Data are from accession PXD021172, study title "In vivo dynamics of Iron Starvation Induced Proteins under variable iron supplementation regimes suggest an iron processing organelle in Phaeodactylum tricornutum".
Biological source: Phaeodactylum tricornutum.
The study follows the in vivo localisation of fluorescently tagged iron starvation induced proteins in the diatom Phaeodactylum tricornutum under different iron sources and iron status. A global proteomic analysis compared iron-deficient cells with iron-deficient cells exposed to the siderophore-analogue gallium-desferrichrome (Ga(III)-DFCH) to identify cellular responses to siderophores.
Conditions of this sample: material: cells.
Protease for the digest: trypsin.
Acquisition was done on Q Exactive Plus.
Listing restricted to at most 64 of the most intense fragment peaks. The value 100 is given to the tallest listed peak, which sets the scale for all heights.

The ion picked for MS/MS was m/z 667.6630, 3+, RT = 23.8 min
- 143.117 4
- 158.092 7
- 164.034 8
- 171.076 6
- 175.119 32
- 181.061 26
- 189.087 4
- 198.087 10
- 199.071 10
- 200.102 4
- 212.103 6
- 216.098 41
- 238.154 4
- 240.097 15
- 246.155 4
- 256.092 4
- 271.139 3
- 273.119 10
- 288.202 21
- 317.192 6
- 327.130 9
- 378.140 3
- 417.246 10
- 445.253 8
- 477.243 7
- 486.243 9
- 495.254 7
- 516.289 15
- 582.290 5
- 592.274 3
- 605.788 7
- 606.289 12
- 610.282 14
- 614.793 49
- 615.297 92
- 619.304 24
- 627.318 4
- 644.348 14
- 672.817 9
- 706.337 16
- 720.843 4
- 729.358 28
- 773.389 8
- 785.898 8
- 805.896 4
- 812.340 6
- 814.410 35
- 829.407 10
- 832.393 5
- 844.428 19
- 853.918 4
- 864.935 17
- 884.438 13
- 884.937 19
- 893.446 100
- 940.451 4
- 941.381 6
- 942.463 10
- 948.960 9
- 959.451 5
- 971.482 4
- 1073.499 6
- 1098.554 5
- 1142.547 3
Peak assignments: 175.119 = y1 | 246.155 = y2 | 317.192 = y3 | 445.253 = y4 | 516.289 = y5 | 644.348 = y6 | 773.389 = y7 | 844.428 = y8 | 959.451 = y9 | 1073.499 = y10 | 615.297 = y11^2+ | 672.817 = y12^2+ | 729.358 = y13^2+ | 785.898 = y14^2+ | 814.410 = y15^2+ | 864.935 = y16^2+ | 893.446 = y17^2+ | 216.098 = b2 | 273.119 = b3 | 614.793 = b12^2+ | 158.092 = y1-NH3 | 627.318 = y6-NH3 | 720.843 = y13-NH3^2+ | 805.896 = y15-NH3^2+ | 884.438 = y17-H2O^2+ | 884.937 = y17-NH3^2+ | 948.960 = y18-NH3^2+ | 198.087 = b2-H2O | 199.071 = b2-NH3 | 256.092 = b3-NH3 | 605.788 = b12-H2O^2+ | 606.289 = b12-NH3^2+ | 200.102 = internal-QA | 271.139 = internal-AQA
Peptide candidates:
1) SQGTGILDRNDAEQAQAAR (99%)
Modifications: none
Calculated monoisotopic mass: 1999.9671 Da
Error: +0.0 ppm
Explained intensity: 70%
Backbone bonds with an ion: 17 of 18
Protein's organism: Phaeodactylum tricornutum
Observed mass: 1999.967 Da
Stretches of unproven order: S1-Q2